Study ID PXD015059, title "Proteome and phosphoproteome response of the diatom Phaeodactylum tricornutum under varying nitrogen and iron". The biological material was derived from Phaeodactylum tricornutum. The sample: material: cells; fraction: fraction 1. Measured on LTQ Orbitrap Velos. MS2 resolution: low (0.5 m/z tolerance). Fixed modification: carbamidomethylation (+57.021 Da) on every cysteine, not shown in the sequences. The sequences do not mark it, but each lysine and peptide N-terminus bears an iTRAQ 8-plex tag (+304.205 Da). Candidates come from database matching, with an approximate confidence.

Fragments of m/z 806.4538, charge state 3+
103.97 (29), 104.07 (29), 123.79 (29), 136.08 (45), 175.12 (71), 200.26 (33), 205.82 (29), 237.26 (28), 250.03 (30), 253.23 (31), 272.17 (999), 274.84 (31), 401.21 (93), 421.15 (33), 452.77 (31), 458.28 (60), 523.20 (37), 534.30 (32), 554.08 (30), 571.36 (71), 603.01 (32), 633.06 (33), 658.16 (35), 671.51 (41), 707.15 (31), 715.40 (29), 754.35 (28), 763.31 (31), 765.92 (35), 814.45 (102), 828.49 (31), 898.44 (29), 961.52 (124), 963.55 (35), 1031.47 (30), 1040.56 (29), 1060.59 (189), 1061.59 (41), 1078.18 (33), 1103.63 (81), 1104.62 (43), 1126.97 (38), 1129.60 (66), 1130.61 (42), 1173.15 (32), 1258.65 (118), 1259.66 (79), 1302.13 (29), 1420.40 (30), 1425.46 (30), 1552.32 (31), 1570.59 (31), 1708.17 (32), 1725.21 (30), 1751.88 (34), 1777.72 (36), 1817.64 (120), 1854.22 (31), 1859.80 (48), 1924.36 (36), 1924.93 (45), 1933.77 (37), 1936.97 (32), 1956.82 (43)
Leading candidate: FVLES[+79.9663]VVRKRGEGPR
How sure: 0.98
Other candidates: none
Molecular formula: C90[13C]14H178N31[15N]2O30P | Calculated mass: 2416.3565 Da | Mass error: -7.0 ppm | Intensity explained: 42% | Observed mass: 2416.340 Da | Residues whose order the peaks leave open: F1-R8, K9-G11, E12-G13
Identified fragments:
y1 175.12
y2 272.17
y4 458.28
y7 1103.63
y12-H3PO4 2+ 828.49
b6-H3PO4 961.52
b7-H3PO4 1060.59
b7-H3PO4 13C 1061.59
y7 13C 1104.62